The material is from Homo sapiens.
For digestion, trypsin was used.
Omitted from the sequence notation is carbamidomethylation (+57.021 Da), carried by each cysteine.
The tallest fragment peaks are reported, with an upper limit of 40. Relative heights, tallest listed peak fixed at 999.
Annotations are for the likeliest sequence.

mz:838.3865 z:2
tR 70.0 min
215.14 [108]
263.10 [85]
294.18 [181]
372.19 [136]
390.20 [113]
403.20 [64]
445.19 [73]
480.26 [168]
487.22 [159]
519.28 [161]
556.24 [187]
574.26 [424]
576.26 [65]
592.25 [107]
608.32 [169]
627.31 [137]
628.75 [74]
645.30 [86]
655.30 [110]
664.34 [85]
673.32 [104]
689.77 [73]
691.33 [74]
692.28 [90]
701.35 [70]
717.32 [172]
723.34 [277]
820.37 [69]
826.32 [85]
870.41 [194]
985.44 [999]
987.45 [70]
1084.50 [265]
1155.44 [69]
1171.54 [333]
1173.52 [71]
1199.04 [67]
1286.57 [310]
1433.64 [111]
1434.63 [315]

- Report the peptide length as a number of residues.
  It has 13 residues.

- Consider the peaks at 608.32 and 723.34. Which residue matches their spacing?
  Spacing 115.02 -> aspartate (D), residue mass 115.03.

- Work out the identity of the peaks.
  y2 294.18; y3 480.26; y4 608.32; y5 723.34; y6 870.41; y7 985.44; y8 1084.50; y9 1171.54; y10 1286.57; y11 1433.64; y11^2+ 717.32; b3 390.20; b5 592.25; b6 691.33; b3-H2O 372.19; b4-H2O 487.22; b5-H2O 574.26; b6-H2O 673.32; a2 215.14; int FD 263.10

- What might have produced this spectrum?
  ELFDSVDFDQWFK (confidence 99%)